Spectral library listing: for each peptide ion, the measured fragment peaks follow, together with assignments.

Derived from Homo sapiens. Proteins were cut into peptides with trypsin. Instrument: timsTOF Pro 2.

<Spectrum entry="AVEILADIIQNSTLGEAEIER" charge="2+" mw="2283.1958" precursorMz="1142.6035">
<masses>401.28 416.28 526.32 530.32 546.29 570.21 587.23 597.36 601.36 617.32 641.34 658.31 672.41 686.30 712.38 726.41 743.32 785.49 803.39 807.46 825.47 858.34 916.48 928.57 938.55 985.60 998.41 1016.41 1018.52 1104.57 1145.08 1171.71 1218.60 1272.73 1346.65 1459.74 1503.68 1602.88 2267.16 2270.15 2284.19 2287.15 2293.02</masses>
<heights>1 1 2 1 1 1 3 1 4 3 1 3 4 7 4 2 1 4 7 2 5 5 3 1 2 5 1 3 2 2 6 2 1 2 6 1 1 3 5 6 5 100 2</heights>
<annotation>"" "" "b(5)" "" "y(4)" "" "" "b(6)" "" "y(5)" "" "" "" "" "b(7)" "" "" "" "y(7)" "b(8)-H2O" "b(8)" "" "y(8)" "" "b(9)" "" "" "" "" "" "" "" "y(11)" "" "y(12)" "y(13)" "" "" "" "" "p" "" ""</annotation>
</Spectrum>
Confidence in the match: 0.99